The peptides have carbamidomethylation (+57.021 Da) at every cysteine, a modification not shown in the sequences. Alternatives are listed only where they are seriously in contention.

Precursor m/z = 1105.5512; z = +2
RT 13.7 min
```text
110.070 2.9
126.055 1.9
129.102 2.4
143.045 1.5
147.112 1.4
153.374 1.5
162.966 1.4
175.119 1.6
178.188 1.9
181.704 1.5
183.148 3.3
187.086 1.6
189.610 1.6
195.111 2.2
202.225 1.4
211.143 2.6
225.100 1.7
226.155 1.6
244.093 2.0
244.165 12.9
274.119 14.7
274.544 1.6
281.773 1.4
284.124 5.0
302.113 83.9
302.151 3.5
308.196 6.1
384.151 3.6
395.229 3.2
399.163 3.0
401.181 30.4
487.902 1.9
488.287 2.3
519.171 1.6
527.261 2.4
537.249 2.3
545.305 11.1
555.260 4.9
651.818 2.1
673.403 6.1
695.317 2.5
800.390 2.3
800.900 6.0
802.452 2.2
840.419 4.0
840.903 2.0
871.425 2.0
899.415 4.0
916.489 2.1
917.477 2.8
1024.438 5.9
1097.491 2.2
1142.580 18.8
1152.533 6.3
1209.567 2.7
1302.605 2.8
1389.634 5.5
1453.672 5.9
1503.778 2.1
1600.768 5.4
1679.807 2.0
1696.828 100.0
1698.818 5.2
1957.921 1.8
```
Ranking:
1. DWVIPPISCPENEKGPFPK, 99%
PTMs: only the fixed ones
Elemental formula: C102H152N24O29S
Mass error: +0.0 ppm
Intensity explained: 78%
Bond coverage: 14 of 18
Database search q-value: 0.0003
Precursor neutral mass: 2209.088 Da
Stretches of unproven order: D1-W2, P6-I7, P10-E11, P16-F17
Explained peaks: 147.112 = y1 +K, 244.165 = y2 +P, 488.287 = y4 +PF, 545.305 = y5 +G, 673.403 = y6 +K, 802.452 = y7 +E, 916.489 = y8 +N, 1142.580 = y10 +PE, 1302.605 = y11 +C, 651.818 = y11^2, 1389.634 = y12 +S, 695.317 = y12^2, 800.390 = y14^2 +PI, 1696.828 = y15 +P, 302.113 = b2 +DW, 401.181 = b3 +V, 129.102 = y1-H2O, 226.155 = y2-H2O, 1679.807 = y15-NH3, 840.419 = y15-NH3^2, 274.119 = a2, 183.148 = internal IP-CO, 195.111 = internal PP, 211.143 = internal IP, 244.093 = internal EN, 302.151 = internal GPF, 308.196 = internal IPP, 395.229 = internal PPIS, 555.260 = internal PPISC

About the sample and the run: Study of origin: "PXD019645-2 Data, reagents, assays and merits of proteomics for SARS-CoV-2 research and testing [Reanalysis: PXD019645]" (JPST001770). The proteins underwent trypsin digestion. Acquired on Orbitrap Fusion Lumos.